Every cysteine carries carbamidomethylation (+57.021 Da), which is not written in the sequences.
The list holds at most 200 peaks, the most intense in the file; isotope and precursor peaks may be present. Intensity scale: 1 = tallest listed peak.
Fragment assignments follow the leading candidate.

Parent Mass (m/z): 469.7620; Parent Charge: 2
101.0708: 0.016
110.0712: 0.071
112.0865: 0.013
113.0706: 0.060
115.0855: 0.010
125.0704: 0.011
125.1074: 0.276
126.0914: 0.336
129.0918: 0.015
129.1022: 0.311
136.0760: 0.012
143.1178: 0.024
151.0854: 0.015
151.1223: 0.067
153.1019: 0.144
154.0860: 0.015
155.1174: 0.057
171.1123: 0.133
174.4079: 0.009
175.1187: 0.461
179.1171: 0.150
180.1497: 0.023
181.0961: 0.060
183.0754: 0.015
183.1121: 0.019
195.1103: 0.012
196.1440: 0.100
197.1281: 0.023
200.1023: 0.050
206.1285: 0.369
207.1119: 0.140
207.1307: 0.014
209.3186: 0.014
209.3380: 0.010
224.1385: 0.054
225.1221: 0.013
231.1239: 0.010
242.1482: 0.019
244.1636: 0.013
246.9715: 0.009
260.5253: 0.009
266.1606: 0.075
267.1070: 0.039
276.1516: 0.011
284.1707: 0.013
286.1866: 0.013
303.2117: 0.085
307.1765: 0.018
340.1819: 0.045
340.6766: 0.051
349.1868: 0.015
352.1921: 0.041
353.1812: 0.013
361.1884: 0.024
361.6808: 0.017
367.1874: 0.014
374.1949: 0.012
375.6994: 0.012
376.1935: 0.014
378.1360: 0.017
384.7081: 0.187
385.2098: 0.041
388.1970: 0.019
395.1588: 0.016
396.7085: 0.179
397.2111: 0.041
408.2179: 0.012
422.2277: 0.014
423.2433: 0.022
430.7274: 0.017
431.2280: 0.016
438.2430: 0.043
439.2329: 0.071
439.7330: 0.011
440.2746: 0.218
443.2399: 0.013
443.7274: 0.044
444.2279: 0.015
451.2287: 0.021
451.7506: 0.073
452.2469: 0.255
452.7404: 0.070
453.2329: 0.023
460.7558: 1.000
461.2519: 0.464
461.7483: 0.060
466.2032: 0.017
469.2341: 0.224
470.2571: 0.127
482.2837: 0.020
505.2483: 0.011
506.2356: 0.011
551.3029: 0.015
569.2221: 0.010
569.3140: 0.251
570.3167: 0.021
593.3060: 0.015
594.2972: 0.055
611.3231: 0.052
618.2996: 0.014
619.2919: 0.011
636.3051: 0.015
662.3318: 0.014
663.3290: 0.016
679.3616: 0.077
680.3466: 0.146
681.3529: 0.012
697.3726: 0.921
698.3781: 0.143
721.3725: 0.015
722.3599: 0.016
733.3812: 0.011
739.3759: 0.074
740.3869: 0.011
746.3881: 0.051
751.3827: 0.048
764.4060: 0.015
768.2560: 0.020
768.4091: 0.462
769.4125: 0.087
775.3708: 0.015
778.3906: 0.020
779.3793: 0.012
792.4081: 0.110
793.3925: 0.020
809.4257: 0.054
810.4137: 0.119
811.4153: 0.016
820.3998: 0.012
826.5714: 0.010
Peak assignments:
175.1187,y1
303.2117,y2
440.2746,y3
569.3140,y4
697.3726,y5
349.1868,y5++
768.4091,y6
384.7081,y6++
171.1123,b1
242.1482,b2
636.3051,b5
764.4060,b6
286.1866,y2-NH3
423.2433,y3-NH3
551.3029,y4-H2O
276.1516,y4-H2O++
679.3616,y5-H2O
680.3466,y5-NH3
340.1819,y5-H2O++
340.6766,y5-NH3++
751.3827,y6-NH3
375.6994,y6-H2O++
376.1935,y6-NH3++
224.1385,b2-H2O
225.1221,b2-NH3
352.1921,b3-H2O
353.1812,b3-NH3
618.2996,b5-H2O
619.2919,b5-NH3
746.3881,b6-H2O
374.1949,b6-NH3++
143.1178,a1
460.7558,p-H2O++
461.2519,p-NH3++
200.1023,int(AQ)
266.1606,int(HK)
267.1070,int(EH)
466.2032,int(AQEH)
101.0708,imm(Q)
110.0712,imm(H)
112.0865,imm(R-NH3)
385.2098,y6++ 13C
570.3167,y4 13C
681.3529,y5-NH3 13C
698.3781,y5 13C
769.4125,y6 13C
Top hit: (ac)-KAQEHKR (90%)
Molecular formula: C39H67N15O12 | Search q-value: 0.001 | Order taken from the database: none

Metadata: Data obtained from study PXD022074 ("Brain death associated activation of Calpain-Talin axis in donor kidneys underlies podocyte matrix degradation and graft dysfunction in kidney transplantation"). Species of origin: Homo sapiens. The sample: run type: fraction series; material: kidney cortex biopsy, pooled; fraction: gel slice 20. Proteins were subjected to digestion with trypsin. Instrument: Q Exactive HF.